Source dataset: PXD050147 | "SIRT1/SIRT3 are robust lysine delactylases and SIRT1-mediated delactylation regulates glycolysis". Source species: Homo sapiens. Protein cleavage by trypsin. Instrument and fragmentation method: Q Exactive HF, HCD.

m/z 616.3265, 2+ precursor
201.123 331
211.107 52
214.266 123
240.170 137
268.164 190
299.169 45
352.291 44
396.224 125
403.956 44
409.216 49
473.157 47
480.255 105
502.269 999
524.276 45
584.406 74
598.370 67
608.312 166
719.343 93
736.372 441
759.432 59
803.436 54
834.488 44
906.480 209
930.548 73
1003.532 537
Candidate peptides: {"EVPK(+42.01)QQAAYR": 0.99}
Formula: C54H86N16O17
Monoisotopic mass: 1230.6357 Da
Intensity explained: 84%
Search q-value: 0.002
From protein: Protein RCC2 (RCC2, Q9P258)
Protein positions: 121-130
Precursor neutral mass: 1230.638 Da
Residues the ladder does not order: E1-V2, A8-R10
Peak assignments:
502.269,y8++
1003.532,y8
736.372,y6
201.123,a2
906.480,y7
268.164,int. PK(+42.01)
608.312,y5
240.170,int. PK(+42.01)-CO
396.224,int. PK(+42.01)Q
480.255,y4
719.343,y6-NH3
211.107,b2-H2O
409.216,y3
299.169,int. K(+42.01)Q